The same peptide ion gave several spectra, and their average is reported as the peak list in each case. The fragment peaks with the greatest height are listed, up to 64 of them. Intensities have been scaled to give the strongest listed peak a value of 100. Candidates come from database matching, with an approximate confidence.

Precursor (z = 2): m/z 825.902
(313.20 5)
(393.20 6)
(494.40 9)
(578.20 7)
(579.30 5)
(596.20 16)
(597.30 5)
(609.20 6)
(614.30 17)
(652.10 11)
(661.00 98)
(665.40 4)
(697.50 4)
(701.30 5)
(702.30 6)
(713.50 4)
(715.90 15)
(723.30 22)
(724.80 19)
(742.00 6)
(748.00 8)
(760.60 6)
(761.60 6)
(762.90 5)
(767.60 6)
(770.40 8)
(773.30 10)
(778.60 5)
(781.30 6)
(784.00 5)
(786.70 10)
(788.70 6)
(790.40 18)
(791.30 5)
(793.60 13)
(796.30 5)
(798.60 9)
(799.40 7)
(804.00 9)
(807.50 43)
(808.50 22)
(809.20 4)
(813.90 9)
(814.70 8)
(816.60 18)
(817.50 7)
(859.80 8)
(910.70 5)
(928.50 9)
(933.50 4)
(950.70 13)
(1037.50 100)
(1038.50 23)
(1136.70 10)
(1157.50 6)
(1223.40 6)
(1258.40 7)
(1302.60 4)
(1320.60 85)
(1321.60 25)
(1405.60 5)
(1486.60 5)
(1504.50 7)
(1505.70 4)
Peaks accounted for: y3 +FVK 393.20, y4 +T 494.40, y5 +D 609.20, y6 +N 723.30, y8 +QV 950.70, y9 +S 1037.50, y10 +V 1136.70, y12 +PS 1320.60, y12 2+ 661.00, y13 2+ +Q 724.80, b6 614.30, b7 +S 701.30, b9 +QV 928.50, b11 +ND 1157.50, b12 +T 1258.40, b13 +F 1405.60, y8-NH3 933.50, y12-H2O 1302.60, y12-H2O 2+ 652.10, y13-H2O 2+ 715.90, b3-H2O 313.20, b6-H2O 596.20, b14-H2O 1486.60, y9 M+1 1038.50, y12 M+1 1321.60
Top hit: DSQPSVSQVNDTFVK [99%]
PTMs: none; Elemental formula: C70H111N19O27; Calculated mass: 1649.7897 Da; Explained intensity: 61%; Bond coverage: 10 of 14; Taxon: Schizosaccharomyces pombe; Residues the ladder does not order: D1-S2, P4-S5, Q8-V9, V14-K15

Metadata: The specimen is from Schizosaccharomyces pombe. Fragmentation = CID. MS2 resolution: low (0.5 m/z tolerance).